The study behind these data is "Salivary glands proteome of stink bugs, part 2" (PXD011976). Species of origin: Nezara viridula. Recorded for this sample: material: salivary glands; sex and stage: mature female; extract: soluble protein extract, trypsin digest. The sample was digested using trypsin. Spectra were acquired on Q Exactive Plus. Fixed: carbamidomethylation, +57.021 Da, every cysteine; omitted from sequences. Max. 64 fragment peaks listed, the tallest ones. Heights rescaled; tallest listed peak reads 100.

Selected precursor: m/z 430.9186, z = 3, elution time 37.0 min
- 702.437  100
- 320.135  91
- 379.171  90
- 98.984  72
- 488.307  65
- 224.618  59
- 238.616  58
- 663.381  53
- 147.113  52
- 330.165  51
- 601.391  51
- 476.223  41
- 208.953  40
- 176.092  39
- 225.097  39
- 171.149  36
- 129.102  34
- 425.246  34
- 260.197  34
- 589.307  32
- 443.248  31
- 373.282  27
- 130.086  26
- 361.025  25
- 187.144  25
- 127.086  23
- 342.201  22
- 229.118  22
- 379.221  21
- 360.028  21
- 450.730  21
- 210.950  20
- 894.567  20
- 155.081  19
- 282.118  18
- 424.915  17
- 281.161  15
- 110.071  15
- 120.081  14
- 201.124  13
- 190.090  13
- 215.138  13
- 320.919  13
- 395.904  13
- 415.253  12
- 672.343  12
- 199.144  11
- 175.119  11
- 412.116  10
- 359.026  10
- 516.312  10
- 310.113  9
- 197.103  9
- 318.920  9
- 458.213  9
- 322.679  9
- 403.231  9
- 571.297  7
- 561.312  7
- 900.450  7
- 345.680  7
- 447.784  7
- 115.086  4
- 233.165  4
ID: SHGPPLTLDLIK [secure]
PTMs: none | Elemental formula: C59H99N15O17 | Calculated monoisotopic mass: 1289.7343 Da | Precursor mass error: -0.3 ppm | Explained intensity: 63% | Bond coverage: 10 of 11 | Protein match: Acyl carrier protein (NEZAVI_LOCUS12985, A0A9P0HL36) | Species: Nezara viridula | Residues whose order the peaks leave open: S1-H2
Peaks accounted for: 702.437 is y6, 379.171 is b4, 488.307 is y4, 238.616 is b5^2, 147.113 is y1, 330.165 is TLD internal, 601.391 is y5, 476.223 is b5, 225.097 is b2, 129.102 is y1-18, 425.246 is precursor-17^3, 260.197 is y2, 589.307 is b6, 443.248 is LTLD internal, 373.282 is y3, 130.086 is y1-17, 187.144 is y3^2, 127.086 is GP-28 internal, 342.201 is LDL internal, 229.118 is LD internal, 450.730 is b9-18^2, 894.567 is y8-18, 155.081 is GP internal, 282.118 is b3, 424.915 is precursor-18^3, 110.071 is H immonium, 201.124 is LD-28 internal, 190.090 is b4^2, 215.138 is LT internal, 672.343 is b7-18, 197.103 is a2, 458.213 is b5-18, 571.297 is b6-18, 561.312 is a6, 900.450 is b9-18, 345.680 is b7^2, 447.784 is y8-18^2